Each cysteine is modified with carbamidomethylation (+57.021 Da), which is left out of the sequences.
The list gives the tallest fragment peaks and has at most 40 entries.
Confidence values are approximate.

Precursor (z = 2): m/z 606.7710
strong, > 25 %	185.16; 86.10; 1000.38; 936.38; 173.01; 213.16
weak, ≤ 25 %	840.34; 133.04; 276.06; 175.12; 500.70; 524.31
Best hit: IVCDNTM(ox)TSR (prob. 0.80); none of these (prob. 0.20)
Ion assignments: 185.16 (a2), 86.10 (immonium L/I), 1000.38 (y8), 213.16 (b2), 840.34 (y7), 133.04 (immonium C(cam)), 276.06 (internal CD), 175.12 (y1), 500.70 (y8++)

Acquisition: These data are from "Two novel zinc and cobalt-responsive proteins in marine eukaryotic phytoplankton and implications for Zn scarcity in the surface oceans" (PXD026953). Recorded for this sample: organism: Thalassiosira pseudonana; strain: CCMP1335; material: whole cells; treatment: zinc added (no cobalt); time: log phase; medium: EDTA-buffered trace metal seawater medium. enzyme=trypsin. MS/MS acquired on Q Exactive.